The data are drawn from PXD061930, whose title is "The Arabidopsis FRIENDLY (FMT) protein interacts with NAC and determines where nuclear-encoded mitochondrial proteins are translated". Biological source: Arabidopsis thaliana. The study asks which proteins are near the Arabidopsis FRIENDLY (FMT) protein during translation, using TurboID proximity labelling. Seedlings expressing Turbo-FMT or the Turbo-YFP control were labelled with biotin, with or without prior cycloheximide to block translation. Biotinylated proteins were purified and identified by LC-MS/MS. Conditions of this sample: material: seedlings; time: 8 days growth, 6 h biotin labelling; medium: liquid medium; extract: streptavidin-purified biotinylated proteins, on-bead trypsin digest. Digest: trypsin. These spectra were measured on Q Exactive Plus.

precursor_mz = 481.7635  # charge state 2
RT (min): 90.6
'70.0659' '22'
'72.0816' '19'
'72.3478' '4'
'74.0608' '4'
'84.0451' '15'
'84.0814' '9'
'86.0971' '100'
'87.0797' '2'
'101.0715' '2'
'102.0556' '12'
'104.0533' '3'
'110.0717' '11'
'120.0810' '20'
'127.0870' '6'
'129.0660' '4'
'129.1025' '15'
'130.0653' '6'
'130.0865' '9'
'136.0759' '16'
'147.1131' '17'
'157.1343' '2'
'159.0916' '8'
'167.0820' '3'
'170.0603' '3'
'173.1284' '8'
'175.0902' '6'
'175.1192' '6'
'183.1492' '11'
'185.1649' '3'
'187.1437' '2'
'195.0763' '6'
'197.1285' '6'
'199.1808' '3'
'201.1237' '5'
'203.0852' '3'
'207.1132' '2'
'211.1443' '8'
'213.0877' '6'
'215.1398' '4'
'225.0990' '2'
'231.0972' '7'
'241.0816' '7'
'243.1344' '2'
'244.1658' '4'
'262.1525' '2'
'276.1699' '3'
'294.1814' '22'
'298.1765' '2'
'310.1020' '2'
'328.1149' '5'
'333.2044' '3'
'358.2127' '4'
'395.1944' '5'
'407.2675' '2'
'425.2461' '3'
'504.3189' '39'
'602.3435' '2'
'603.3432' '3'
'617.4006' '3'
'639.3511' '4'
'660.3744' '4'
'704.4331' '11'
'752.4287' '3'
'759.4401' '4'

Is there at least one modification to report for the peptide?
No, there is none to report.

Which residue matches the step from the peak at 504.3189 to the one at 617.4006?
The gap equals 113.0817 and corresponds to leucine or isoleucine (L/I), which has a residue mass of 113.0841.

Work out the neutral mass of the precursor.
961.512 Da, obtained as 2 × (m/z − 1.00728).

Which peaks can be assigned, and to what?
{"immonium P": 70.0659, "immonium E-H2O": 84.0451, "immonium K-NH3": 84.0814, "immonium L/I": 86.0971, "a1": 102.0556, "immonium F": 120.0810, "y1-H2O": 129.1025, "y1-NH3": 130.0865, "y1": 147.1131, "int SL-CO": 173.1284, "int LP-CO": 183.1492, "int SL": 201.1237, "int LP": 211.1443, "a2": 231.0972, "b2-H2O": 241.0816, "y2-H2O": 276.1699, "y2": 294.1814, "int SLP": 298.1765, "b3-H2O": 328.1149, "int PIF": 358.2127, "y3": 407.2675, "y4": 504.3189, "y5": 617.4006, "y6": 704.4331}

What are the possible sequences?
* EESLPIFK - 99%

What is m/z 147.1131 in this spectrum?
m/z 147.1131 = y1; the last residue (K), charge 1+.

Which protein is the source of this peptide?
BEACH domain-containing protein C1 (BCHC1, F4JD14), residues 880 to 887; it is shared, with other genes numbering 5.

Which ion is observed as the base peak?
What appears at m/z 86.0971 is immonium L/I, namely the immonium ion of leucine or isoleucine.